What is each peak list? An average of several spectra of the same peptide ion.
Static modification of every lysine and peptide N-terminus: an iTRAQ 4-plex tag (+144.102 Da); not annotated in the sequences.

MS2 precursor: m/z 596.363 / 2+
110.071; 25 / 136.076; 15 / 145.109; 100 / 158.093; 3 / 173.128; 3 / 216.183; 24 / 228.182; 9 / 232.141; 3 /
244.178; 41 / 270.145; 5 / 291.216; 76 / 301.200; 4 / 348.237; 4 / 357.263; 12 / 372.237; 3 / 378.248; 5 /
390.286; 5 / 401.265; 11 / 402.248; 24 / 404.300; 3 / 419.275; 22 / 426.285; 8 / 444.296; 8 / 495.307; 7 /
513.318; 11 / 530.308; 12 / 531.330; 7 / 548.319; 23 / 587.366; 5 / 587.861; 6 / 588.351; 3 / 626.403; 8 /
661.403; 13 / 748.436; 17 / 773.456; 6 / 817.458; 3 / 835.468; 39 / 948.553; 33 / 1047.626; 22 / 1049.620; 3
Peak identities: intact tag at 145.109 | y1 at 291.216 | b1 at 244.178 | y6 at 835.468 | y7 at 948.553 | y2-NH3 at 402.248 | a1 at 216.183 | y3 at 548.319 | y2 at 419.275 | y5 at 748.436 | y4 at 661.403 | y3-H2O at 530.308 | b2 at 357.263 | b4-H2O at 513.318 | y2-H2O at 401.265 | b3 at 444.296 | b5-H2O at 626.403 | b3-H2O at 426.285 | b4 at 531.330 | b6 at 773.456 | precursor-H2O^2 iso1 at 587.861 | precursor-H2O^2 at 587.366 | y6-H2O at 817.458
Proposed sequence: VISSIEQK, 99%
Mods: only the fixed ones
Calculated monoisotopic mass: 1190.7114 Da
Intensity explained: 81%
Bonds covered: 7 of 7

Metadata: In terms of species, the sample is from Plasmodium falciparum. Fragmentation was done with HCD.